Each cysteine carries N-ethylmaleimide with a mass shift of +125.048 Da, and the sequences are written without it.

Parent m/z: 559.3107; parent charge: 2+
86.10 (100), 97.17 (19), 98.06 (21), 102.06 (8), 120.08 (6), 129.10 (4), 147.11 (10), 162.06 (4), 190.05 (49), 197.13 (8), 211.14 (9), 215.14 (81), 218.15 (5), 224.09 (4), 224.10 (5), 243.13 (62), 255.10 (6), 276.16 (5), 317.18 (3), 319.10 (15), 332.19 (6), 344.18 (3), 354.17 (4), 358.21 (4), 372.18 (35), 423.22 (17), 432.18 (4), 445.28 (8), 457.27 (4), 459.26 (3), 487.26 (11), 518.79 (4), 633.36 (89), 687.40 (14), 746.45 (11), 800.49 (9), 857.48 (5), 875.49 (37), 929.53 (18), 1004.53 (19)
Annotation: 147.11 = y1 +K; 276.16 = y2 +E; 423.22 = y3 +F; 633.36 = y5 +PL; 317.18 = y5²⁺; 746.45 = y6 +I; 875.49 = y7 +E; 1004.53 = y8 +E; 243.13 = b2 +LE; 372.18 = b3 +E; 129.10 = y1-H2O; 857.48 = y7-H2O; 354.17 = b3-H2O; 215.14 = a2; 344.18 = a3; 211.14 = internal-IP; 358.21 = internal-PLF; 487.26 = internal-PLFE; 86.10 = imm L/I; 102.06 = imm E; 120.08 = imm F
Peptide: LEEIPLFEK
Conf.: 0.99
Modified residues: none | Molecular formula: C53H84N10O16 | Monoisotopic mass: 1116.6067 Da | Precursor mass error: +0.2 ppm | Intensity explained: 72% | Backbone bonds with an ion: 7 of 8 | Protein: Eukaryotic translation initiation factor 3 subunit A (eIF3a, Q9VN25) | Species: Drosophila melanogaster | Observed mass: 1116.607 Da

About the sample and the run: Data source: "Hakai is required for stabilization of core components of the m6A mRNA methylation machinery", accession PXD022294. The analysed material came from Drosophila melanogaster. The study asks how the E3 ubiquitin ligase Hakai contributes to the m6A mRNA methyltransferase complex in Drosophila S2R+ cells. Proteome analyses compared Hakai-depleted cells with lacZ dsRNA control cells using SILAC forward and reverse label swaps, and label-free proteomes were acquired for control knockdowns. The protein sample was treated with trypsin for digestion. The mass spectrometer used was Q Exactive Plus, with HCD as the fragmentation method.